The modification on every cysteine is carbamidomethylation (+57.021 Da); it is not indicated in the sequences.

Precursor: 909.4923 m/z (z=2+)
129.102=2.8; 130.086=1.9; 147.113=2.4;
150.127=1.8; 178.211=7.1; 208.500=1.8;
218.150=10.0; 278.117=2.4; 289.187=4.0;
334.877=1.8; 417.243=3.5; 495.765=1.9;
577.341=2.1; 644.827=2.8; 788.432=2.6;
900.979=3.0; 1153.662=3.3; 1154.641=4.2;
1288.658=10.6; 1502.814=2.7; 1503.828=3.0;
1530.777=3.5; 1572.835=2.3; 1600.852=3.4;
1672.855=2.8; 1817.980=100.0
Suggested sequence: YNQILRIEEELGAAAK (0.90)
Formula: C80H132N22O26
Calculated mass: 1816.9683 Da
Error: +1.0 ppm
Backbone bonds with an ion: 7 of 15
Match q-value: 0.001
Order taken from the database: Y1-N2, Q3-R6, I7-E10, G12-A13
Marked peaks: 147.11 is y1 | 218.15 is y2 | 289.19 is y3 | 417.24 is y5 | 278.12 is b2 | 788.43 is b6 | 1288.66 is b10 | 644.83 is b10++ | 1600.85 is b14 | 129.10 is y1-H2O | 130.09 is y1-NH3 | 1572.84 is a14 | 900.98 is precursor-NH3++ | 1817.98 is precursor

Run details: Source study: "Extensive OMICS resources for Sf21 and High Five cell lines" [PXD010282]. Species in the dataset: Spodoptera frugiperda and Trichoplusia ni. The sample was digested using trypsin. Processing: isotope clusters collapsed and converted to charge 1; other peaks left as measured.